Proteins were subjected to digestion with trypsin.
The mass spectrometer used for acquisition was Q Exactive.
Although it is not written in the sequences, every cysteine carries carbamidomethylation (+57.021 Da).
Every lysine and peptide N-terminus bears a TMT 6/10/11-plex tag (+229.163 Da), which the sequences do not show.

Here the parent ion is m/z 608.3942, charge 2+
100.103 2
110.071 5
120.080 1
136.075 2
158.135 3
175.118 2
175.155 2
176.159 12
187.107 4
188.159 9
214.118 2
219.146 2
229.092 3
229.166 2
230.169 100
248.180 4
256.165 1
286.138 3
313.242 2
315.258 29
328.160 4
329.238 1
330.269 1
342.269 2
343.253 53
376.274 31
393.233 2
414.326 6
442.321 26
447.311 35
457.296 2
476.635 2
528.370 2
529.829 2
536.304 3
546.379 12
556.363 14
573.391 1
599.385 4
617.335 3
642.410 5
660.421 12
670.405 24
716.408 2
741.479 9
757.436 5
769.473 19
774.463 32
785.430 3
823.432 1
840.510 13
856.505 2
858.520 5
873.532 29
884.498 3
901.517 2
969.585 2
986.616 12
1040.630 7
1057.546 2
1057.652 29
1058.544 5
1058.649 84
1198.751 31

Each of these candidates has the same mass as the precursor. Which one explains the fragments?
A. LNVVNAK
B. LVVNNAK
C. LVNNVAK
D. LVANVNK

Option C: LVNNVAK. Ion types: b and y; matched: 9 for A, 8 for B, 12 for C and 6 for D.

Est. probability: 99%
Interpreted peaks: internal VN = 214.118 | internal NN = 229.092 | intact tag = 230.169 | a1 = 315.258 | internal VNN = 328.160 | b1 = 343.253 | y1 = 376.274 | a2 = 414.326 | b2 = 442.321 | y2 = 447.311 | a3 = 528.370 | y3 = 546.379 | b3 = 556.363 | prec-H2O++ = 599.385 | y4-H2O = 642.410 | y4 = 660.421 | b4 = 670.405 | a5 = 741.479 | y5-NH3 = 757.436 | b5 = 769.473 | y5 = 774.463 | b6 = 840.510 | y6-NH3 = 856.505 | y6 = 873.532